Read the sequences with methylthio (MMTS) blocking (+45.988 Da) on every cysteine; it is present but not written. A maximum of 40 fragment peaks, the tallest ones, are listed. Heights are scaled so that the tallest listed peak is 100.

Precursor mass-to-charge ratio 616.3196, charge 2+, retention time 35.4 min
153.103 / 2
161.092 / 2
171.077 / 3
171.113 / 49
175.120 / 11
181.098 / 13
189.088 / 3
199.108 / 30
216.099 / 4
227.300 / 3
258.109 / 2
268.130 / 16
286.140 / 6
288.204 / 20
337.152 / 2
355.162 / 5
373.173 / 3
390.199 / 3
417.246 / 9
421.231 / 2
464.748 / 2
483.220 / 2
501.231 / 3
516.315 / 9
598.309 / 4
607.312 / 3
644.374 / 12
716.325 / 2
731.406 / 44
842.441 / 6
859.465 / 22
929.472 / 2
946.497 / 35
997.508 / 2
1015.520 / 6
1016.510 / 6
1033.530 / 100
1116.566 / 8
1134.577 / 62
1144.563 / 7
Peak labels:
| m/z | ion |
|---|---|
| 161.092 | internal-TS-CO |
| 171.077 | internal-TS-H2O |
| 171.113 | a2 |
| 175.120 | y1 |
| 181.098 | b2-H2O |
| 189.088 | internal-TS |
| 199.108 | b2 |
| 216.099 | internal-SQ |
| 268.130 | b3-H2O |
| 286.140 | b3 |
| 288.204 | y2 |
| 355.162 | b4-H2O |
| 373.173 | b4 |
| 417.246 | y3 |
| 421.231 | y7-H2O 2+ |
| 464.748 | y8-H2O 2+ |
| 483.220 | b5-H2O |
| 501.231 | b5 |
| 516.315 | y4 |
| 607.312 | precursor-H2O 2+ |
| 644.374 | y5 |
| 716.325 | b7 |
| 731.406 | y6 |
| 842.441 | y7-NH3 |
| 859.465 | y7 |
| 929.472 | y8-NH3 |
| 946.497 | y8 |
| 1015.520 | y9-H2O |
| 1016.510 | y9-NH3 |
| 1033.530 | y9 |
| 1116.566 | y10-H2O |
| 1134.577 | y10 |
Suggested sequence: PTSSQSQVELR
Confidence: 99%
Modified residues: none
Molecular formula: C50H86N16O20
Calculated mass: 1230.6204 Da
Precursor mass error: +3.4 ppm
Intensity explained: 95%
Cleavages seen: 10 of 10
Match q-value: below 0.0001

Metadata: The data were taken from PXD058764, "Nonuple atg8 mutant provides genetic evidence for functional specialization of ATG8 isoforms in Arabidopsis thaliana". Species: Arabidopsis thaliana. Recorded for this sample: strain: Col-0; material: seedlings, 7-day-old; extract: streptavidin pull-down of biotinylated proteins, on-bead trypsin digest. The digestion used trypsin. Spectra from Orbitrap Exploris 480, fragmentation method HCD.